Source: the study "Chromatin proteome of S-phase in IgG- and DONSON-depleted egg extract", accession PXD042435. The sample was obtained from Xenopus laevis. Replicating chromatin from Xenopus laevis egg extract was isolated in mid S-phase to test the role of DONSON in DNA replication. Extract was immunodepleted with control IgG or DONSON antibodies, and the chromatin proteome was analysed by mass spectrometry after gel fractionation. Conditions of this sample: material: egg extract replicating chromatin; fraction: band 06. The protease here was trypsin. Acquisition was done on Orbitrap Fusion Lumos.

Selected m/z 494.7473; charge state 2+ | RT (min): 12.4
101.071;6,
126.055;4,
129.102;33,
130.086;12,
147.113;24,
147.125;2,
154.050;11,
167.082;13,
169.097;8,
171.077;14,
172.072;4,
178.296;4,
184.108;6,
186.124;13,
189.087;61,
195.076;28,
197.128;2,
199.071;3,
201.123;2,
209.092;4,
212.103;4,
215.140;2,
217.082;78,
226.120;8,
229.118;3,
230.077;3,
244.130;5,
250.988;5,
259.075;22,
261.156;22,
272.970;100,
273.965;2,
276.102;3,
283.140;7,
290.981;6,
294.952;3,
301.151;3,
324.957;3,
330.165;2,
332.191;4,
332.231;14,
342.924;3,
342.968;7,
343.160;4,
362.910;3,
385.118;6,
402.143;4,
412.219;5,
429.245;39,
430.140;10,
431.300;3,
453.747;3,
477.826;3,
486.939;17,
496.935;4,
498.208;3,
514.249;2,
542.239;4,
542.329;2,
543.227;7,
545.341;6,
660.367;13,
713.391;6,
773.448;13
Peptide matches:
1. QM(+15.99)GNIPANK (99%)
PTMs: oxidation on M2 | Precursor error: -0.7 ppm | Backbone bonds with an ion: 6 of 8 | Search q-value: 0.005 | Residues the ladder does not order: Q1-M2, G3-N4
Fragment annotation: 101.071 -> a1, 129.102 -> y1-H2O, 130.086 -> y1-NH3, 147.113 -> y1, 212.103 -> b2-CH4SO, 244.130 -> y2-NH3, 259.075 -> b2-NH3, 261.156 -> y2, 276.102 -> b2, 283.140 -> internal-PAN, 332.191 -> y3, 412.219 -> y4-NH3, 429.245 -> y4, 430.140 -> b4-NH3, 542.239 -> b5-H2O, 542.329 -> y5, 543.227 -> b5-NH3, 713.391 -> y7